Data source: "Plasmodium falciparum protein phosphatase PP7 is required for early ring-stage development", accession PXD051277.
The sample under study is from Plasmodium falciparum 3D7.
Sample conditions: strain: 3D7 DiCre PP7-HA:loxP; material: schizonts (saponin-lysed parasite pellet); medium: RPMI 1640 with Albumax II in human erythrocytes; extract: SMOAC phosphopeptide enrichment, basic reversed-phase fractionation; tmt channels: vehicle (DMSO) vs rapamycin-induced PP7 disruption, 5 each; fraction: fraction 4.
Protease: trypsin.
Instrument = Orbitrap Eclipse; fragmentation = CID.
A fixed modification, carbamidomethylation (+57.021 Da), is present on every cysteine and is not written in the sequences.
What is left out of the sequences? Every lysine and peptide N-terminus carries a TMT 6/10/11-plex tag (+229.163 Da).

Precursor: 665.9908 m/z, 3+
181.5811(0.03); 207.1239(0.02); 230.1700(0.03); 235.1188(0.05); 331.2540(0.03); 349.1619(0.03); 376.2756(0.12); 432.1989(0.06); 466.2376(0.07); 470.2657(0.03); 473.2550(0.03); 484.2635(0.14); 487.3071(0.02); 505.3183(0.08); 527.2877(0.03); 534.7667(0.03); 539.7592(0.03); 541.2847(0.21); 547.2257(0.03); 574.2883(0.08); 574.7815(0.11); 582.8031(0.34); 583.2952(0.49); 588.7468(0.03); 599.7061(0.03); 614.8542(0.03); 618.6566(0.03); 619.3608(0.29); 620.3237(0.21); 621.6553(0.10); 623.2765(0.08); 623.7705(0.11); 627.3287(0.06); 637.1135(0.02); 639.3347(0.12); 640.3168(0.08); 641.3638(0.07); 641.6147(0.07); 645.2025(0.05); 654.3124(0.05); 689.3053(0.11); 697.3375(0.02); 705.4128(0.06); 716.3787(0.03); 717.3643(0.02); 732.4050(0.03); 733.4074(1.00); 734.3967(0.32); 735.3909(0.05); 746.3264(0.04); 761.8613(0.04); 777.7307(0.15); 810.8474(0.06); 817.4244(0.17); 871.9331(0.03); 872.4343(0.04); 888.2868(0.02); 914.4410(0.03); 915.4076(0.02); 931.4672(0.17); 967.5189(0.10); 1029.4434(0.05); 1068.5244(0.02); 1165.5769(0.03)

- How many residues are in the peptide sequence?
  Peptide length = 12 residues.

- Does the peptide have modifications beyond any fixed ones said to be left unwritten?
  Yes. Modification(s): phosphorylation on T8.

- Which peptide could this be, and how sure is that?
  ENFIPHNT(+79.97)DNEK
Chance of being right: 99%
Runners-up: nothing close

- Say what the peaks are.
  733.41 [b4], 583.30 [y8-H3PO4++], 582.80 [b8-H3PO4++], 619.36 [y3], 620.32 [b3], 541.28 [b7++], 931.47 [y6-H3PO4], 817.42 [y5-H3PO4], 484.26 [b6++], 376.28 [y1], 623.77 [y8-NH3++], 689.31 [b9++], 967.52 [b6], 623.28 [b8-NH3++], 505.32 [y2], 640.32 [b9-H3PO4++], 466.24 [y6-H3PO4++], 705.41 [a4], 810.85 [b11++], 1029.44 [y6], 645.20 [internal PHNT(+79.97)D], 235.12 [internal PH], 746.33 [b10++], 761.86 [b11-H3PO4++], 349.16 [internal PHN], 716.38 [b4-NH3], 1165.58 [y8-H3PO4], 230.17 [cleaved tag], 473.26 [b2], 534.77 [y7-H3PO4++], 697.34 [b10-H3PO4++], 915.41 [y5], 487.31 [y2-H2O], 717.36 [y4-NH3], 1068.52 [y7-H3PO4], 207.12 [internal PH-CO]

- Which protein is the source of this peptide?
  Gamma-tubulin complex component, putative (PF3D7_0933500, Q8I2I3), residues 506 to 517.